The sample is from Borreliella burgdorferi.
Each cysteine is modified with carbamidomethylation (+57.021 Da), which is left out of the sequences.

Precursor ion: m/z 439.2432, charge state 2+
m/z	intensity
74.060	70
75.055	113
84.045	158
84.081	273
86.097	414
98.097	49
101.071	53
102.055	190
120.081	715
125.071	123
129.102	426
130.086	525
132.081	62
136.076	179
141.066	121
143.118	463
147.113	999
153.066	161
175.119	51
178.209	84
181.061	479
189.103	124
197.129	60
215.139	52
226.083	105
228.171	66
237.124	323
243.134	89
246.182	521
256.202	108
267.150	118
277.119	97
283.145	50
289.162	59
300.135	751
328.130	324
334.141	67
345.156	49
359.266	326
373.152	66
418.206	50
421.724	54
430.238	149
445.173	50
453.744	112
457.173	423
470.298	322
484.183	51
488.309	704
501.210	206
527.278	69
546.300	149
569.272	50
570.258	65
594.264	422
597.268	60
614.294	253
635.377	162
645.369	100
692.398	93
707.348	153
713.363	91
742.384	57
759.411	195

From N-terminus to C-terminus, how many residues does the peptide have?
It contains 7 residues.

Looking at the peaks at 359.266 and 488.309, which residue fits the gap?
A difference of 129.043 is observed; it matches glutamate (E), residue mass 129.043.

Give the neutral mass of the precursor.
The value is 876.472 Da, the product of (m/z − 1.00728) and 2.

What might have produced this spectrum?
[Acetyl]-LSM[Oxidation]EIVK
Confidence in the match: 90%

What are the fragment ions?
84.045 [immonium E-H2O], 84.081 [immonium K-NH3], 86.097 [immonium L/I], 102.055 [immonium E], 129.102 [y1-H2O], 130.086 [y1-NH3], 147.113 [y1], 215.139 [a2], 228.171 [y2-H2O], 243.134 [b2], 246.182 [y2], 359.266 [y3], 430.238 [p-H2O^2], 470.298 [y4-H2O], 488.309 [y4]